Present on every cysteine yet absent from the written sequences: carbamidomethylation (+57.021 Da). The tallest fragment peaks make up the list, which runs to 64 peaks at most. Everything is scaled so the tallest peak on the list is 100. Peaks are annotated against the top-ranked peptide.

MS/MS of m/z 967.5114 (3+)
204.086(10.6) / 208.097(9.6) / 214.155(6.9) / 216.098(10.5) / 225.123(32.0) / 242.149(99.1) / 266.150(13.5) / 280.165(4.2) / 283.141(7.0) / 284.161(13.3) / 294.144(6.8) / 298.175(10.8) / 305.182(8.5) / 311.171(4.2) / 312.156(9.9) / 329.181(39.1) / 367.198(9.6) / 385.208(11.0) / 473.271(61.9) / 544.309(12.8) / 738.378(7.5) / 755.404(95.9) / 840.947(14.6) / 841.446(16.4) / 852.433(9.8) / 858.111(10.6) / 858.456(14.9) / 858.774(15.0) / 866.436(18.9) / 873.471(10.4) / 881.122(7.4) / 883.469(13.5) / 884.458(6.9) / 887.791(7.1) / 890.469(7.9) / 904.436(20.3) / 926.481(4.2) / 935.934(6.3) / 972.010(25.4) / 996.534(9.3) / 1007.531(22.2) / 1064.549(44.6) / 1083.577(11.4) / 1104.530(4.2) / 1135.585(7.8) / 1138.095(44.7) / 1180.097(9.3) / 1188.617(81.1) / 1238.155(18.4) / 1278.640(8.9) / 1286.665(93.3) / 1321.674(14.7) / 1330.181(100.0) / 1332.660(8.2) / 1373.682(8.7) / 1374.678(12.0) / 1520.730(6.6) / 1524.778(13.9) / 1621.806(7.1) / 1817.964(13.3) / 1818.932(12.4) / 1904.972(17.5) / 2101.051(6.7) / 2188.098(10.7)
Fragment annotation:
| m/z | ion |
|---|---|
| 305.182 | y3 +GTK |
| 473.271 | y5 +PA |
| 544.309 | y6 +A |
| 755.404 | y8 +PN |
| 883.469 | y9 +Q |
| 996.534 | y10 +I |
| 1083.577 | y11 +S |
| 1524.778 | y15 |
| 840.947 | y16²⁺ +R |
| 890.469 | y17²⁺ +V |
| 972.010 | y18²⁺ +Y |
| 1007.531 | y19²⁺ +A |
| 1064.549 | y20²⁺ +N |
| 1138.095 | y21²⁺ +F |
| 1188.617 | y22²⁺ +T |
| 1238.155 | y23²⁺ +V |
| 1286.665 | y24²⁺ +P |
| 858.111 | y24³⁺ |
| 1330.181 | y25²⁺ +S |
| 242.149 | b2 +LQ |
| 329.181 | b3 +S |
| 1904.972 | b17 |
| 738.378 | y8-NH3 |
| 866.436 | y9-NH3 |
| 1180.097 | y22-NH3²⁺ |
| 1321.674 | y25-NH3²⁺ |
| 225.123 | b2-NH3 |
| 311.171 | b3-H2O |
| 312.156 | b3-NH3 |
| 1104.530 | b10-NH3 |
| 214.155 | a2 |
| 216.098 | internal-QS |
| 266.150 | internal-SPV-H2O |
| 280.165 | internal-PVT-H2O |
| 283.141 | internal-PNA |
| 284.161 | internal-SPV |
| 298.175 | internal-PVT |
| 385.208 | internal-SPVT |
| 841.446 | y16²⁺+i |
Ranking:
* LQSPVTFNAYVRPACLSIQPNAPAGTK, probability 99%
Formula: C129H206N36O38S
Precursor mass error: +3.8 ppm
Share of listed intensity explained: 81%

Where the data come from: Biological source: Nasonia vitripennis. The proteins had been digested by trypsin. Mass spectrometer used: Q Exactive HF.